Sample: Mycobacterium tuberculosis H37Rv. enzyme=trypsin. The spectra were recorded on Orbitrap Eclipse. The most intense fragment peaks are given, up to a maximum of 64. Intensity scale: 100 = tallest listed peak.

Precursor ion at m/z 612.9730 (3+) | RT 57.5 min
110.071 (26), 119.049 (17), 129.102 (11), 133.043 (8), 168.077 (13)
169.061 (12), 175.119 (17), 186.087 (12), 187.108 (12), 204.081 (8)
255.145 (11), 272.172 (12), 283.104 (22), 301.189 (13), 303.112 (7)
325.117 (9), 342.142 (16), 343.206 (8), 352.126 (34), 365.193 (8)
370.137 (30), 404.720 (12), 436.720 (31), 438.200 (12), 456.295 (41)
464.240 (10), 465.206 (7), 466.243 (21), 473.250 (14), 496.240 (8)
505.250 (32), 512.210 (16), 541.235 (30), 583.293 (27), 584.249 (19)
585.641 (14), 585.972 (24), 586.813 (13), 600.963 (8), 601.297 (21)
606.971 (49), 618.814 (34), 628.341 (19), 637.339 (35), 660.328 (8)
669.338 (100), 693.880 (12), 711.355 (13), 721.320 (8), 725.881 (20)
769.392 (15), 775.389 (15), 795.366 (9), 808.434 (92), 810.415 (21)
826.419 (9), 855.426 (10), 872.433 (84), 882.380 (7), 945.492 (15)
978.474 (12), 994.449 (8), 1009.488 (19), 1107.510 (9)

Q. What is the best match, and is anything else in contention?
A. QGNSITAGVHPM(ox)GDLAPR
Estimated confidence: 0.99
Close rivals: none

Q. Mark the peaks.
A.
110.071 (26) Imm-H, 119.049 (17) ?, 129.102 (11) ?, 133.043 (8) ?, 168.077 (13) b2-H2O
169.061 (12) b2-NH3, 175.119 (17) y1, 186.087 (12) b2, 187.108 (12) ?, 204.081 (8) ?
255.145 (11) y2-NH3, 272.172 (12) y2, 283.104 (22) b3-NH3, 301.189 (13) ?, 303.112 (7) ?
325.117 (9) ?, 342.142 (16) ?, 343.206 (8) y3, 352.126 (34) ?, 365.193 (8) AGVH internal
370.137 (30) b4-NH3, 404.720 (12) y8-CH4SO^2, 436.720 (31) y8^2, 438.200 (12) ?, 456.295 (41) y4
464.240 (10) ?, 465.206 (7) ?, 466.243 (21) ?, 473.250 (14) y9-CH4SO^2, 496.240 (8) y9-H2O^2
505.250 (32) y9^2, 512.210 (16) ?, 541.235 (30) ?, 583.293 (27) y11^2, 584.249 (19) ?
585.641 (14) ?, 585.972 (24) ?, 586.813 (13) y12-CH4SO^2, 600.963 (8) ?, 601.297 (21) b6
606.971 (49) p-H2O^3, 618.814 (34) y12^2, 628.341 (19) y6, 637.339 (35) y13-CH4SO^2, 660.328 (8) y13-H2O^2
669.338 (100) y13^2, 693.880 (12) y14-CH4SO^2, 711.355 (13) ?, 721.320 (8) ?, 725.881 (20) y14^2
769.392 (15) y15^2, 775.389 (15) ?, 795.366 (9) ?, 808.434 (92) y8-CH4SO, 810.415 (21) b9-H2O
826.419 (9) y16^2, 855.426 (10) ?, 872.433 (84) y8, 882.380 (7) ?, 945.492 (15) y9-CH4SO
978.474 (12) ?, 994.449 (8) ?, 1009.488 (19) y9, 1107.510 (9) ?

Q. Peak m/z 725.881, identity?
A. The ion y14^2 gives the peak at m/z 725.881; it corresponds to the last 14 residues (ITAGVHPMGDLAPR), charge 2+.

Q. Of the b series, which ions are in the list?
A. b2 and b6.